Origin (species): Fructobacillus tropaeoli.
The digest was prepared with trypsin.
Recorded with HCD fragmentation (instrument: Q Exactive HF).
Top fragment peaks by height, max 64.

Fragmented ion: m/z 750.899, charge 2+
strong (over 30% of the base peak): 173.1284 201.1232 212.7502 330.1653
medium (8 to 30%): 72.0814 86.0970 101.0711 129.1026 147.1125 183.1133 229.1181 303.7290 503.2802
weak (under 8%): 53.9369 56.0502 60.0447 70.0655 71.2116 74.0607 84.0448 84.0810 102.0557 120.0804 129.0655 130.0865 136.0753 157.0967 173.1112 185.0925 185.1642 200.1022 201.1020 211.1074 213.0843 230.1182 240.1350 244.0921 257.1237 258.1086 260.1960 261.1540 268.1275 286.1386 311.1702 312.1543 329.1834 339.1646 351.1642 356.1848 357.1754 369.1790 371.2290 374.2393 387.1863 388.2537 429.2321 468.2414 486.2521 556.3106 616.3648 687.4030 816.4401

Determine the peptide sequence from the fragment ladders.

The precursor at m/z 750.899 with charge 2+ has a neutral mass of 1499.783 Da.

Here is the y series, read from the C-terminus and starting from water plus a proton (19.018):
y1 147.1125: +128.0947 = K
y2 260.1960: +113.0835 = L/I
y3 388.2537: +128.0577 = Q
y4 503.2802: +115.0265 = D
y5 616.3648: +113.0846 = L/I
y6 687.4030: +71.0382 = A
y7 816.4401: +129.0371 = E
MH+ minus the last y ion: 684.35 = a stretch of undetermined residues

b-ion series, N-terminus onward, starting at 1.007 (a proton):
b2 201.1232: +200.1159 = a gap consistent with L/I + S, or T + V
b3 330.1653: +129.0421 = E
b4 429.2321: +99.0668 = V
b5 486.2521: +57.0200 = G

Given the precursor mass, the b ion at 486.2521 and the y ion at 816.4401 break bonds that are 199.11 apart: a gap consistent with A + Q

Partial sequence: <gap 200.1159>EVG<gap 199.11>EALDQLK. Read L as L or I.

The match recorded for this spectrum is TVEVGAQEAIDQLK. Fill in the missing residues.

200.1159: TV, 200.116 by calculation
199.11: AQ, 199.096 by calculation
The whole peptide comes to 1499.783 Da, against 1499.783 measured.

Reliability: 99%
Fragment assignments:
| m/z | ion |
|---|---|
| 72.0814 | V immonium |
| 74.0607 | a1 |
| 84.0448 | E-18 immonium |
| 84.0810 | K-17 immonium |
| 86.0970 | L/I immonium |
| 101.0711 | Q immonium |
| 102.0557 | E immonium |
| 129.0655 | internal GA |
| 129.1026 | y1-18 |
| 130.0865 | y1-17 |
| 147.1125 | y1 |
| 157.0967 | internal VG |
| 173.1284 | a2 |
| 183.1133 | b2-18 |
| 200.1022 | internal AQ |
| 201.1232 | b2 |
| 211.1074 | internal VE-18 |
| 229.1181 | internal VE |
| 244.0921 | internal DQ |
| 257.1237 | internal GAQ |
| 258.1086 | internal QE |
| 260.1960 | y2 |
| 268.1275 | internal EVG-18 |
| 286.1386 | internal EVG |
| 312.1543 | b3-18 |
| 330.1653 | b3 |
| 357.1754 | internal IDQ |
| 371.2290 | y3-17 |
| 388.2537 | y3 |
| 429.2321 | b4 |
| 468.2414 | b5-18 |
| 486.2521 | b5 |
| 503.2802 | y4 |
| 616.3648 | y5 |
| 687.4030 | y6 |
| 816.4401 | y7 |